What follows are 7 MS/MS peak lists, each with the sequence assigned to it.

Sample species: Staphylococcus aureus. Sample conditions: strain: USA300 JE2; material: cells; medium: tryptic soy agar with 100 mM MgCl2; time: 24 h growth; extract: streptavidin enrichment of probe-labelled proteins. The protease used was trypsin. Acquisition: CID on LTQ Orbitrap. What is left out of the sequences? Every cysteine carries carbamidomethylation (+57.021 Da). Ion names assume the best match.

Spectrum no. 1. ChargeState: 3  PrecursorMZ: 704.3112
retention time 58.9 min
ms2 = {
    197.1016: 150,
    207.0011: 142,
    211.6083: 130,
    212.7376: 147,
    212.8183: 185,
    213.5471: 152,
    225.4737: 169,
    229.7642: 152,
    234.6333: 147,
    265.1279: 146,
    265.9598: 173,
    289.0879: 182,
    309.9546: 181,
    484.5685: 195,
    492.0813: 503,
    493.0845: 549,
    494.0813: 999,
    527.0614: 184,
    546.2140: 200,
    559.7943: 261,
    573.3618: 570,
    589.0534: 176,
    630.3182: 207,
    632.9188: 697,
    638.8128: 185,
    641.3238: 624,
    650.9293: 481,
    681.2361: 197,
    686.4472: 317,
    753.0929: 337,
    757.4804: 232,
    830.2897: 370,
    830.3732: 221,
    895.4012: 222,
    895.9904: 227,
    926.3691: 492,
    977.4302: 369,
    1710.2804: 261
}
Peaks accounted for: 573.3618 y5, 686.4472 y6, 757.4804 y7, 559.7943 y10++, 641.3238 y11++, 895.4012 y15++, 830.2897 b7, 681.2361 b6-H2O
Sequence: GTYMDMMYMDDAIEAIIK
Posterior probability: 0.90
Calculated mass: 2109.9131 Da
From protein: Uncharacterized epimerase/dehydratase SAV0553 (SAV0553, Q99W56)
Protein's organism: Staphylococcus aureus
Neutral mass: 2109.912 Da
Residues whose order the peaks leave open: G1-Y3, M4-M7, M9-D11, E14-K18

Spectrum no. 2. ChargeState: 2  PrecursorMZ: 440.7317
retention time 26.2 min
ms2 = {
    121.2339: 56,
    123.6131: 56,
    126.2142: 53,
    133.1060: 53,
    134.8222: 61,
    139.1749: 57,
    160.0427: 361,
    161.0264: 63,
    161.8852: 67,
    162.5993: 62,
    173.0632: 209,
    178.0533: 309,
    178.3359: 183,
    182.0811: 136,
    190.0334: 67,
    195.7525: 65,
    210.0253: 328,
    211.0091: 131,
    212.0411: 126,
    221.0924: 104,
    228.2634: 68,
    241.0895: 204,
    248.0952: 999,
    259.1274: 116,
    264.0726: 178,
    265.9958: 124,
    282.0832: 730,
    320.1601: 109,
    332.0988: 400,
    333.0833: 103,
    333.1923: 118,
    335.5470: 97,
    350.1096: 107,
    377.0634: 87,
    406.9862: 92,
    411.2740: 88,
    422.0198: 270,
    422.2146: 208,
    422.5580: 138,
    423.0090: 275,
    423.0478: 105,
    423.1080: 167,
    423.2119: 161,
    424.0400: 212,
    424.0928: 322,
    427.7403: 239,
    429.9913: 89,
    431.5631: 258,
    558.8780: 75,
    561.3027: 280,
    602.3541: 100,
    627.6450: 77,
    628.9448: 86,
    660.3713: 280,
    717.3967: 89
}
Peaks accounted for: 333.1923 y2, 561.3027 y4, 660.3713 y5, 717.3967 y6, 221.0924 b2, 320.1601 b3
Sequence: YGVVEWK
Posterior probability: 0.90
Calculated mass: 879.4491 Da
From protein: 4,4'-diaponeurosporenoate glycosyltransferase (crtQ, Q99R74)
Protein's organism: Staphylococcus aureus
Neutral mass: 879.449 Da
Residues whose order the peaks leave open: V4-E5, W6-K7

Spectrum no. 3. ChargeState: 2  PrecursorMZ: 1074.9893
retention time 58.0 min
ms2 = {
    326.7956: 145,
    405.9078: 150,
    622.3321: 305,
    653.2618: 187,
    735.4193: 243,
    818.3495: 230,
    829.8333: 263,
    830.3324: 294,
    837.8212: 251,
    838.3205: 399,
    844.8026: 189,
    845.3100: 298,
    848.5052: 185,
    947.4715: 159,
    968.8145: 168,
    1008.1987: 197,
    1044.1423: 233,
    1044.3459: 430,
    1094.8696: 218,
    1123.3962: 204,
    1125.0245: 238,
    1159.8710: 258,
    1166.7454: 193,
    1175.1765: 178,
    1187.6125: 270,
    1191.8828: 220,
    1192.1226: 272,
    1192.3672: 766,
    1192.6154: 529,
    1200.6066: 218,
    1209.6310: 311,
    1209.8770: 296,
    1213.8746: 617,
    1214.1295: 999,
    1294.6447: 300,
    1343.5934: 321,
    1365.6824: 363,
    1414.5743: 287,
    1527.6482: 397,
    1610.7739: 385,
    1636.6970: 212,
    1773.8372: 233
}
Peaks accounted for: 622.3321 y5, 735.4193 y6, 848.5052 y7, 1294.6447 y11, 1365.6824 y12, 1610.7739 y14, 1773.8372 y15, 653.2618 b5, 1414.5743 b12, 1527.6482 b13, 838.3205 b7-NH3
Sequence: DPYYNMAMDEALLNFVSR
Posterior probability: 0.90
Calculated mass: 2147.9656 Da
Neutral mass: 2147.964 Da
Residues whose order the peaks leave open: D1-Y3, M8-A11, N14-R18

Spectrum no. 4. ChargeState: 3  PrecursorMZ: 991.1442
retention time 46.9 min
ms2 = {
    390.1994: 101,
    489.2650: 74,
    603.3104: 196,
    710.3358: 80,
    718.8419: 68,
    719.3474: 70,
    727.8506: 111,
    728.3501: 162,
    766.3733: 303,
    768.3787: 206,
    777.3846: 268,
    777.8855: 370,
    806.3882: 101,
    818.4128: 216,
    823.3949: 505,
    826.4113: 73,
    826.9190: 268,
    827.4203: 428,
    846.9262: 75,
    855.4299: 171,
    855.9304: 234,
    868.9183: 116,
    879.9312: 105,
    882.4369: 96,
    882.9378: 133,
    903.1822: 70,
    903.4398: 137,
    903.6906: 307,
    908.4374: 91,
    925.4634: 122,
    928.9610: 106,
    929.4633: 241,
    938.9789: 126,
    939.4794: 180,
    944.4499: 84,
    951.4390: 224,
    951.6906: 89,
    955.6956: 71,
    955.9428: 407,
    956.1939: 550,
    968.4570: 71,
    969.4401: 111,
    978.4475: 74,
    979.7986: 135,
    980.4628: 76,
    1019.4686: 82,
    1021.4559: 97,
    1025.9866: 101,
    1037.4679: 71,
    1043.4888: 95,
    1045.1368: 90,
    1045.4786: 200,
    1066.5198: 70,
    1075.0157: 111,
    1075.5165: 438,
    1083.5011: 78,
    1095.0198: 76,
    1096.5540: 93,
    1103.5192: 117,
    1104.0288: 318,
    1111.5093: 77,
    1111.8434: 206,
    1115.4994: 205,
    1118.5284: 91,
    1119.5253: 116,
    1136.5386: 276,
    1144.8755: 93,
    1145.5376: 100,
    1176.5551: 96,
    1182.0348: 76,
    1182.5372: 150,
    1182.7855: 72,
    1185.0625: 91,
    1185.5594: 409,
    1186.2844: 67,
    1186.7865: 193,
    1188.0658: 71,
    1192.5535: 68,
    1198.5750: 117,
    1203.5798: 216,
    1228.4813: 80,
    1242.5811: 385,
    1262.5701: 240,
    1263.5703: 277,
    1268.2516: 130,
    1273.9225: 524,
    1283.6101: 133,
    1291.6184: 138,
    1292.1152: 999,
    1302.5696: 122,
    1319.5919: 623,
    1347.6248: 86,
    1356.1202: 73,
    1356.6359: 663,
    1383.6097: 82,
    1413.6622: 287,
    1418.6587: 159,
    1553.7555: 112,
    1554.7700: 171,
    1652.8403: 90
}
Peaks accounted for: 390.1994 y3, 489.2650 y4, 603.3104 y5, 766.3733 y6, 823.3949 y7, 1115.4994 y9, 1262.5701 y10, 1319.5919 y11, 1418.6587 y12, 1096.5540 b10, 727.8506 b14++, 1553.7555 b15, 777.3846 b15++, 1652.8403 b16, 826.9190 b16++, 855.4299 b17++, 928.9610 b18++, 1075.0157 b20++, 1103.5192 b21++, 1185.0625 b22++, 1291.6184 b24++, 968.4570 y8-H2O, 969.4401 y8-NH3, 1302.5696 y11-NH3, 1203.5798 y22-H2O++, 718.8419 b14-H2O++, 768.3787 b15-H2O++, 818.4128 b16-NH3++, 1095.0198 b21-NH3++, 1176.5551 b22-NH3++, 1347.6248 b25-NH3++, 719.3474 b14-H2O++ isotope, 728.3501 b14++ isotope, 777.8855 b15++ isotope, 827.4203 b16++ isotope, 855.9304 b17++ isotope, 1263.5703 y10 isotope, 1554.7700 b15 isotope
Sequence: ATFDIHNSPLSEAAVVGFEYGYNVENK
Posterior probability: 0.90
Calculated mass: 2970.4036 Da
Neutral mass: 2970.411 Da
Residues whose order the peaks leave open: A1-L10, S11-A14, E19-Y20, E25-K27

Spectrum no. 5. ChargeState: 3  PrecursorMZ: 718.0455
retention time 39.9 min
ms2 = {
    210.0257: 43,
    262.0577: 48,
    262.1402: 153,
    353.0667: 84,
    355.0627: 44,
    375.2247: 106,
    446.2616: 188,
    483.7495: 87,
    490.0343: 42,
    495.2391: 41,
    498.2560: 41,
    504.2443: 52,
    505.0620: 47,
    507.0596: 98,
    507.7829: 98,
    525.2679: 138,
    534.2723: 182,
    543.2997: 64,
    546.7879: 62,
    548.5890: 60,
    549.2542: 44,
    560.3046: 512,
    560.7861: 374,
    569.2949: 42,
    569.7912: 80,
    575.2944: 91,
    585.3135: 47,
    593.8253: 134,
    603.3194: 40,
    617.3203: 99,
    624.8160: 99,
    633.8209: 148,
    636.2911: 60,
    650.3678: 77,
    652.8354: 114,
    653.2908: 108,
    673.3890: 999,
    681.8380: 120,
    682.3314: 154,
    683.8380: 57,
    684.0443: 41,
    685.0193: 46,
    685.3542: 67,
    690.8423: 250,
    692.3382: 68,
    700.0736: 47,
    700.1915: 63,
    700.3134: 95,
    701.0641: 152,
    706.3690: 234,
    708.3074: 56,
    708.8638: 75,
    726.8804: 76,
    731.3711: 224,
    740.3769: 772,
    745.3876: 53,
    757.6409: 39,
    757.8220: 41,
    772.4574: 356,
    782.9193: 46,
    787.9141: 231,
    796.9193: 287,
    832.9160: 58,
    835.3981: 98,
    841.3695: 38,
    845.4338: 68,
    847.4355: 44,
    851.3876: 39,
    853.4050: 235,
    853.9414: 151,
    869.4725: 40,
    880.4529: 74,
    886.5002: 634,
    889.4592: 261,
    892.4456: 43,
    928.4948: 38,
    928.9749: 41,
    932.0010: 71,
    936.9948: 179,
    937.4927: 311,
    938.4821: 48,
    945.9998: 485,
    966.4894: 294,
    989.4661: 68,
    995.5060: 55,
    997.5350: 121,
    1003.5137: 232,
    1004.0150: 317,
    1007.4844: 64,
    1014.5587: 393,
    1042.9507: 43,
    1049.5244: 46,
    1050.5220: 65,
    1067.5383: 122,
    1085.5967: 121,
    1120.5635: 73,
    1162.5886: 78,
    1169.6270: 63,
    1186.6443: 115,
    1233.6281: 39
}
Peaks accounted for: 262.1402 y2, 375.2247 y3, 446.2616 y4, 560.3046 y5, 673.3890 y6, 772.4574 y7, 886.5002 y8, 1014.5587 y9, 507.7829 y9++, 1085.5967 y10, 543.2997 y10++, 1186.6443 y11, 593.8253 y11++, 650.3678 y12++, 997.5350 y18++, 653.2908 b6, 853.4050 b8, 966.4894 b9, 483.7495 b9++, 1067.5383 b10, 534.2723 b10++, 569.7912 b11++, 633.8209 b12++, 690.8423 b13++, 740.3769 b14++, 796.9193 b15++, 853.9414 b16++, 889.4592 b17++, 945.9998 b18++, 1003.5137 b19++, 869.4725 y8-NH3, 1169.6270 y11-NH3, 585.3135 y11-NH3++, 835.3981 b8-H2O, 1049.5244 b10-H2O, 525.2679 b10-H2O++, 1120.5635 b11-H2O, 560.7861 b11-H2O++, 624.8160 b12-H2O++, 681.8380 b13-H2O++, 682.3314 b13-NH3++, 731.3711 b14-H2O++, 787.9141 b15-H2O++, 845.4338 b16-NH3++, 880.4529 b17-H2O++, 936.9948 b18-H2O++, 937.4927 b18-NH3++, 1004.0150 b19++ isotope
Sequence: SAEHEVSILTAQNVLNAIDK
Posterior probability: 0.99
Calculated mass: 2151.1172 Da
From protein: D-alanine--D-alanine ligase (ddl, P63891)
Protein's organism: Staphylococcus aureus
Neutral mass: 2151.115 Da
Residues whose order the peaks leave open: S1-A2, E3-V6, S7-I8

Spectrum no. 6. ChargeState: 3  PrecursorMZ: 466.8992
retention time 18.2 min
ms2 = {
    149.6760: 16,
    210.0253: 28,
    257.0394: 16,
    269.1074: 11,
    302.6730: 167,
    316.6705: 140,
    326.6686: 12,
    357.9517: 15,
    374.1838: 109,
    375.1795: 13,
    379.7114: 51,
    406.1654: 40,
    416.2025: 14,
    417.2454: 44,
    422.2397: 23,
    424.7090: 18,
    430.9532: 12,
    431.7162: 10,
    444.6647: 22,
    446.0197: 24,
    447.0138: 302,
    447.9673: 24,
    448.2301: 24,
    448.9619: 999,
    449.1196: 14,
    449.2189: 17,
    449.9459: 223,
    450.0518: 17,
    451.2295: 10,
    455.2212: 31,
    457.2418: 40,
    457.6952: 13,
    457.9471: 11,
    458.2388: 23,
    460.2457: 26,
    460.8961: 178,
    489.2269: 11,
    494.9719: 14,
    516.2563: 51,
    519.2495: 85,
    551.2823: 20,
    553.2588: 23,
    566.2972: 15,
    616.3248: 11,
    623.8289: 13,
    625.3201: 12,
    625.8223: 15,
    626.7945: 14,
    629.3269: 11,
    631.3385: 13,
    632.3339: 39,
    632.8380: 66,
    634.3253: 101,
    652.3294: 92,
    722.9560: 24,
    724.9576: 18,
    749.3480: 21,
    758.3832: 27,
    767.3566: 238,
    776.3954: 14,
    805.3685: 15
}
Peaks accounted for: 422.2397 y3, 551.2823 y4, 652.3294 y5, 326.6686 y5++, 767.3566 y6, 634.3253 y10++, 269.1074 b2, 406.1654 b3, 519.2495 b4, 632.3339 b5, 316.6705 b5++, 374.1838 b6++, 424.7090 b7++, 489.2269 b8++, 553.2588 b9++, 626.7945 b10++, 749.3480 y6-H2O, 375.1795 y6-H2O++, 431.7162 y7-H2O++, 625.3201 y10-H2O++, 460.8961 precursor-H2O+++, 625.8223 y10-H2O++ isotope
Sequence: MHHLIDTEQFK
Posterior probability: 0.99
Calculated mass: 1397.6762 Da
From protein: Putative 2-hydroxyacid dehydrogenase SAV2305 (SAV2305, Q99RW8)
Protein's organism: Staphylococcus aureus
Neutral mass: 1397.676 Da
Residues whose order the peaks leave open: none

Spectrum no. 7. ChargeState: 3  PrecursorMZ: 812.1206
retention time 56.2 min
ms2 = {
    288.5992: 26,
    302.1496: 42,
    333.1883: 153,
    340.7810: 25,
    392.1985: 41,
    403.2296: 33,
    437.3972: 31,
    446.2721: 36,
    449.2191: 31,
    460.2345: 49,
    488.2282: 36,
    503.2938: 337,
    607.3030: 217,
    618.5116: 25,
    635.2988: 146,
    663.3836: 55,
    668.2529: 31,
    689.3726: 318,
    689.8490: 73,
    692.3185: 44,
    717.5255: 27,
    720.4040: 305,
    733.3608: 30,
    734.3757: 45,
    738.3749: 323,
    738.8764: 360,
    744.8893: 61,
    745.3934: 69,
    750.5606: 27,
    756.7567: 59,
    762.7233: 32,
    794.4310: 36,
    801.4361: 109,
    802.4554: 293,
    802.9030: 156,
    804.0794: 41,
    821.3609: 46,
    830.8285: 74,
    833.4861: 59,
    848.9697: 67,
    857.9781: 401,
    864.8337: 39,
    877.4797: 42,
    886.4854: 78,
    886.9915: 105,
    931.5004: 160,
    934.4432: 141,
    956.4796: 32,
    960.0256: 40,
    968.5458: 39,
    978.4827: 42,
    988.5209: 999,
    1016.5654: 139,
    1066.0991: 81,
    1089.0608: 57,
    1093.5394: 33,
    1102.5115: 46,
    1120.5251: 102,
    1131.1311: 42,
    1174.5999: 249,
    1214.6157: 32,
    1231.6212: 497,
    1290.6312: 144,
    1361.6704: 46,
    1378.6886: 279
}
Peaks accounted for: 403.2296 y3, 663.3836 y5, 720.4040 y6, 833.4861 y7, 744.8893 b14++, 801.4361 b15++, 857.9781 b16++, 886.4854 b17++, 960.0256 b18++, 1016.5654 b19++, 1066.0991 b20++, 848.9697 b16-H2O++, 877.4797 b17-H2O++, 745.3934 b14++ isotope, 886.9915 b17++ isotope
Sequence: IQANHQITPDSIGLILGFLVER
Posterior probability: 0.90
Calculated mass: 2433.3380 Da
Neutral mass: 2433.340 Da
Residues whose order the peaks leave open: I1-L14, E21-R22